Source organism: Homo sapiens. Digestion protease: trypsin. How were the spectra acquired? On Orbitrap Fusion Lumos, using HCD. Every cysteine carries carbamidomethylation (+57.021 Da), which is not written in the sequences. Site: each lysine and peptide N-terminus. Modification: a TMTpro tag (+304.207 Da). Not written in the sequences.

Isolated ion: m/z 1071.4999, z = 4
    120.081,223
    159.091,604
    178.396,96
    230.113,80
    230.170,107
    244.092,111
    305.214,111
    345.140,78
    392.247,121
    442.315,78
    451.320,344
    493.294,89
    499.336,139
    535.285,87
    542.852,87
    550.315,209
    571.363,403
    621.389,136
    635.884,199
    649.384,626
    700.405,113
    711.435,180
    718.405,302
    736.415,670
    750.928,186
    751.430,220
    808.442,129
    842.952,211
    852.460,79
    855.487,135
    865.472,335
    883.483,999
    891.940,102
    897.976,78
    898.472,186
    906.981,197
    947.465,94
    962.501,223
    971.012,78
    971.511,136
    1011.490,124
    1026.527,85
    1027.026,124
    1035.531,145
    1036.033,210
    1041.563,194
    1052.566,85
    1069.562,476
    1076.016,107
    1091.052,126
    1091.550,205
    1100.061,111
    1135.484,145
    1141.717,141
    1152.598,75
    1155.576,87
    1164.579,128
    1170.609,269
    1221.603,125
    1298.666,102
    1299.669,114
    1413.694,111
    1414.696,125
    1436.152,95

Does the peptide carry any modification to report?
Yes. Mods: phosphorylation on S20.

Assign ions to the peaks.
y1 +K at 451.32, y2^2 +K at 442.32, y3^2 +N at 499.34, y4^2 +S at 542.85, y5 +G at 1141.72, y5^2 at 571.36, y6^2 +E at 635.88, y7^2 +E at 700.41, y8^2 +T at 750.93, y9^2 +D at 808.44, y10^2 +S(ph) at 891.94, b1 +S at 392.25, b2 +T at 493.29, b3 +G at 550.32, b4 +V at 649.38, b5 +S at 736.42, b6 +F at 883.48, b7 +W at 1069.56, b8 +T at 1170.61, b9 +Q at 1298.67, b10 +D at 1413.69, y10-H3PO4^2 at 842.95, y11-H3PO4^2 at 906.98, y11-NH3^2 at 947.47, y12-H3PO4^2 at 971.01, y12-NH3^2 at 1011.49, y13-H3PO4^2 at 1035.53, y13-NH3^2 at 1076.02, b5-H2O at 718.41, b6-H2O at 865.47, b8-H2O at 1152.60, a4 at 621.39, a6 at 855.49, a7 at 1041.56, int TQ at 230.11, int QD at 244.09, int TQD at 345.14, imm. F at 120.08, imm. W at 159.09, cleaved tag at 305.21, y8^2 iso1 at 751.43, y12-H3PO4^2 iso1 at 971.51, y13-H3PO4^2 iso1 at 1036.03, b9 iso1 at 1299.67, b10 iso1 at 1414.70

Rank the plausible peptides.
STGVSFWTQDSDENEQEQQS(ph)DTEEGSNKK (near certain, 98%)

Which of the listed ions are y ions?
y1, y2, y3, y4, y5, y6, y7, y8, y9 and y10.

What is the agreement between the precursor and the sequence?
Since the calculated m/z is 1071.4984, the error works out to +1.4 ppm.

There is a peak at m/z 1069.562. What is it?
m/z 1069.562: b7, the first 7 residues (STGVSFW), charge 1+.